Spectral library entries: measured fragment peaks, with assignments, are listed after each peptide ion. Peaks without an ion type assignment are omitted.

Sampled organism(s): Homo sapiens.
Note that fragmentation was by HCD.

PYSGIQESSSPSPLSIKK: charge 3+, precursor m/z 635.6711
[129.102 238] y1-H2O / [130.086 70] y1-NH3 / [136.076 101] immonium Y / [147.113 140] y1 / [157.097 149] int. SP-CO / [185.092 170] int. SP / [233.128 548] a2 / [240.098 44] int. QE-H2O
[242.150 94] int. IQ / [258.107 150] int. QE / [258.145 49] int. SGI / [261.123 196] b2 / [275.207 142] y2 / [280.166 92] int. SPL-H2O / [298.178 78] int. SPL / [343.233 183] y6^2
[348.155 128] b3 / [387.164 47] b4-H2O / [395.227 40] int. PSPL / [405.175 137] b4 / [435.275 354] y8^2 / [475.325 90] y4 / [478.794 121] y9^2 / [490.264 205] a5
[518.261 378] b5 / [539.356 46] int. PLSIK / [595.341 76] int. PSPLSI / [630.000 81] precursor-NH3^3 / [646.320 333] b6 / [685.461 533] y6 / [772.492 248] y7 / [775.361 241] b7
[822.942 236] y16^2 / [844.385 84] b8-H2O / [851.540 79] y8-H2O / [869.543 1000] y8 / [895.963 43] y17-NH3^2 / [904.471 157] y17^2 / [931.413 115] b9-H2O / [956.575 289] y9
[1043.607 244] y10 / [1130.637 173] y11 / [1259.682 99] y12
Est. probability: 0.99

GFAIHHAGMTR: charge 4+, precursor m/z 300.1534
[110.071 265] immonium H / [120.081 1000] immonium F / [129.581 18] y2-H2O^2 / [157.133 177] int. AI-CO / [158.092 32] y1-NH3 / [175.119 129] y1 / [177.102 350] a2 / [185.129 18] int. AI
[191.117 89] int. FA-CO / [205.096 61] b2 / [209.103 44] int. HA / [219.112 31] int. FA / [223.155 22] int. IH-CO / [247.129 40] int. HH-CO / [251.150 91] int. IH / [259.138 49] y2-NH3
[275.124 122] int. HH / [276.132 24] b3 / [276.165 271] y2 / [308.159 30] y8^3 / [322.186 74] int. AIH / [327.659 19] y6-H2O^2 / [328.151 31] y6-NH3^2 / [331.839 34] y9^3
[336.665 253] y6^2 / [367.687 36] b7^2 / [388.209 24] int. IHH / [396.193 55] y7-H2O^2 / [405.194 359] y7^2 / [407.206 75] y3 / [446.219 19] y4-H2O / [459.246 37] int. AIHH
[461.737 52] y8^2 / [464.227 179] y4 / [497.254 77] y9^2 / [517.258 26] y5-H2O / [535.264 340] y5 / [654.315 23] y6-H2O / [655.298 24] y6-NH3 / [672.323 340] y6
Est. probability: 0.99